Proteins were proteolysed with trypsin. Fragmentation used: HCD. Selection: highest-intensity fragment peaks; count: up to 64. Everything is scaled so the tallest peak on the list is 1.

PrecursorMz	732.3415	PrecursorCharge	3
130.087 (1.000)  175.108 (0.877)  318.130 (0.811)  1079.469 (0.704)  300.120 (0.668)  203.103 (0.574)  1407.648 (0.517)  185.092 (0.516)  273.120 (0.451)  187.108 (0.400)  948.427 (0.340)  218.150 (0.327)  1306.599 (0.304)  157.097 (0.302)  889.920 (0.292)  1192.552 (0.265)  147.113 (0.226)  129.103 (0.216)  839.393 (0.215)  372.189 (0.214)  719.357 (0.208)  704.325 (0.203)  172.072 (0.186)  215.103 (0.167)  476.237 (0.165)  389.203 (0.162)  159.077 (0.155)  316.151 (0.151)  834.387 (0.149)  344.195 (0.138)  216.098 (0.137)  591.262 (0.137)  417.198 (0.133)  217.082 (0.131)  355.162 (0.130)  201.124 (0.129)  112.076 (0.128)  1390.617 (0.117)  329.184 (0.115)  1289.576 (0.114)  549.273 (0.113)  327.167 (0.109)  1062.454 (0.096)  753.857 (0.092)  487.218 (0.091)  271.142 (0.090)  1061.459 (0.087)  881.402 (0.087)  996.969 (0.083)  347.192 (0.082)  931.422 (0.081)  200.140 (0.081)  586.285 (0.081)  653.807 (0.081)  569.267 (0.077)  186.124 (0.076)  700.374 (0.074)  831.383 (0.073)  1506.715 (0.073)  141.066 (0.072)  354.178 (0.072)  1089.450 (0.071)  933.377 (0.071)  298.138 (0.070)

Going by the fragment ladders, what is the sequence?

Since the precursor at m/z 732.3415 has charge 3+, its neutral mass is 2194.003 Da.

y ions read from the C-terminal end; the starting point is water plus a proton (19.018):
y1 147.113: +128.095 = K
y2 218.150: +71.037 = A
y3 347.192: +129.042 = E
y4 476.237: +129.045 = E
y5 591.262: +115.025 = D
y6 719.357: +128.095 = K
y7 834.387: +115.030 = D
y8 948.427: +114.040 = N
y9 1079.469: +131.042 = M
y10 1192.552: +113.083 = L/I
y11 1306.599: +114.047 = N
y12 1407.648: +101.049 = T
y13 1506.715: +99.067 = V
Spacing between the final y ion and MH+: 688.29 = a gap (residues unknown)

The b-ion series, read from the N-terminus, with a start of 1.007 (one proton):
b2 203.103: +202.096 = a mass that would fit A + M, or C + V, or T + T
b3 318.130: +115.027 = D
b4 417.198: +99.068 = V

Given the precursor mass, the b ion at 417.198 and the y ion at 1506.715 break bonds that are 272.10 apart: a gap (residues unknown)

What the steps support is <202.096>DV<272.10>VTNLMNDKDEEAK; they leave the rest open. Any L could be I.

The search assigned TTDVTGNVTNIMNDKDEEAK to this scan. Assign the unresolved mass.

Gap 202.096 -> TT (202.095)
Gap 272.10 -> TGN (272.112)
Peptide mass: 2194.006 Da (calculated).

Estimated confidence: 99%
Identified fragments: 147.113 -> y1+ +K, 218.150 -> y2+ +A, 347.192 -> y3+ +E, 476.237 -> y4+ +E, 591.262 -> y5+ +D, 719.357 -> y6+ +K, 834.387 -> y7+ +D, 948.427 -> y8+ +N, 1079.469 -> y9+ +M, 1192.552 -> y10+ +I, 1306.599 -> y11+ +N, 653.807 -> y11++, 1407.648 -> y12+ +T, 704.325 -> y12++, 1506.715 -> y13+ +V, 753.857 -> y13++, 839.393 -> y15++ +GN, 889.920 -> y16++ +T, 996.969 -> y18++ +DV, 203.103 -> b2+ +TT, 318.130 -> b3+ +D, 417.198 -> b4+ +V, 129.103 -> y1-H2O+, 130.087 -> y1-NH3+, 200.140 -> y2-H2O+, 201.124 -> y2-NH3+, 329.184 -> y3-H2O+, 1061.459 -> y9-H2O+, 1062.454 -> y9-NH3+, 1289.576 -> y11-NH3+, 1390.617 -> y12-NH3+, 881.402 -> y16-NH3++, 185.092 -> b2-H2O+, 300.120 -> b3-H2O+, 175.108 -> a2+, 389.203 -> a4+, 141.066 -> internal-TG-H2O, 159.077 -> internal-TG, 172.072 -> internal-GN, 187.108 -> internal-DV-CO, 215.103 -> internal-DV, 216.098 -> internal-TN, 217.082 -> internal-TD, 271.142 -> internal-GNV, 273.120 -> internal-TGN, 298.138 -> internal-TDV-H2O, 316.151 -> internal-TDV, 372.189 -> internal-VTGN